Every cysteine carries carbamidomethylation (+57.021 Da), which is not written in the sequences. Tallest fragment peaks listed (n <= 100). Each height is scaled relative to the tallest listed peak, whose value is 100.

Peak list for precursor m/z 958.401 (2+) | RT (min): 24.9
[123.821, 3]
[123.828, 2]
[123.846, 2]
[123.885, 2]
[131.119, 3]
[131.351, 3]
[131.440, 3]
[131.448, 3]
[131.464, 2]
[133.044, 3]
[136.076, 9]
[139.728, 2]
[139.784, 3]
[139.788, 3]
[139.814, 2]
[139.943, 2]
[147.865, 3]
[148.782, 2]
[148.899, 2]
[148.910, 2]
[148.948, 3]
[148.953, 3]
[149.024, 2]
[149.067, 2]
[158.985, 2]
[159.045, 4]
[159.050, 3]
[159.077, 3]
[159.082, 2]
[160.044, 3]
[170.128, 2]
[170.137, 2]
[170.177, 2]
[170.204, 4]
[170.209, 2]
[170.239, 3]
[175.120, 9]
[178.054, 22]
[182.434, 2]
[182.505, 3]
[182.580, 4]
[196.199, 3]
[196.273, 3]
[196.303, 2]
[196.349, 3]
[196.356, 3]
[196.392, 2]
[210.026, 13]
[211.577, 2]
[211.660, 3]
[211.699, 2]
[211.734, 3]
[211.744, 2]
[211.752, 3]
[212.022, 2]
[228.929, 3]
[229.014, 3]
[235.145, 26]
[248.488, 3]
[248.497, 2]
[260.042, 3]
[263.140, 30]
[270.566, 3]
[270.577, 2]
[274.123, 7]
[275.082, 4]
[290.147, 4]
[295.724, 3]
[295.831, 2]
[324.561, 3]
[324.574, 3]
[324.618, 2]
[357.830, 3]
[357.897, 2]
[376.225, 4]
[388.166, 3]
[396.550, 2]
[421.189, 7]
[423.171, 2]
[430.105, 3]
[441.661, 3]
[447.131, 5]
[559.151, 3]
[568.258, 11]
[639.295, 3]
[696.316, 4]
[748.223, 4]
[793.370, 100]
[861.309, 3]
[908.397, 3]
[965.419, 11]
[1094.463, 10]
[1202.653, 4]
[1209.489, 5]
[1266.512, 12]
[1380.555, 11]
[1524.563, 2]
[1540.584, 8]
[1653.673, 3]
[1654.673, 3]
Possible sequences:
#1 YVICNGDEGDPGAFMDR | 99%
Chemical formula: C80H118N22O29S2; Order taken from the database: Y1-V2
Peak assignments: 133.044 [imm C(cam)], 136.076 [imm Y], 175.120 [y1], 235.145 [a2], 263.140 [b2], 274.123 [int. IC], 275.082 [int. CN], 290.147 [y2], 376.225 [b3], 388.166 [int. ICN], 421.189 [y3], 447.131 [int. CNGD], 568.258 [y4], 639.295 [y5], 696.316 [y6], 793.370 [y7], 908.397 [y8], 965.419 [y9], 1094.463 [y10], 1209.489 [y11], 1266.512 [y12], 1380.555 [y13], 1540.584 [y14], 1653.673 [y15], 1654.673 [y15 13C]

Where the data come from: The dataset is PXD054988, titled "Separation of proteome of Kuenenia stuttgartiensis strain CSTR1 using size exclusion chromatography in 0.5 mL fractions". organism=Candidatus Kuenenia stuttgartensis. Sample details: run type: fraction series; strain: CSTR1; material: cell extract; extract: size exclusion fraction F18 (0.5 mL); fraction: F18. Proteins were digested with trypsin. These are HCD spectra acquired on Orbitrap Fusion.